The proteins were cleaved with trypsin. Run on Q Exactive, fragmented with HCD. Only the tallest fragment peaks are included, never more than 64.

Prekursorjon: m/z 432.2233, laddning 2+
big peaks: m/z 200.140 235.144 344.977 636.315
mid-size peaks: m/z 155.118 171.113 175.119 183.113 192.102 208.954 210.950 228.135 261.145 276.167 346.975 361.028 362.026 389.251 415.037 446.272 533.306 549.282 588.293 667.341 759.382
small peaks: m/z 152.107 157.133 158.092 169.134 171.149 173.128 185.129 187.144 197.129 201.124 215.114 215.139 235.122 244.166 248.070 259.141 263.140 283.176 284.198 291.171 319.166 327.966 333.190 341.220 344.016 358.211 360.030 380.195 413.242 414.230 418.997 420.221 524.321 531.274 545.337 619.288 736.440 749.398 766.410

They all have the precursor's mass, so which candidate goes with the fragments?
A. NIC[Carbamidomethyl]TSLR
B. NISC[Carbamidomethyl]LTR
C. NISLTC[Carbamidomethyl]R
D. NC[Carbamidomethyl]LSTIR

Answer: B

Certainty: firm
Ion assignments: y1-NH3 at 158.09; y1 at 175.12; a2 at 200.14; b2 at 228.14; y2-NH3 at 259.14; y2 at 276.17; y3 at 389.25; y4-H2O at 531.27; y4 at 549.28; y5-NH3 at 619.29; y5 at 636.32; y6 at 749.40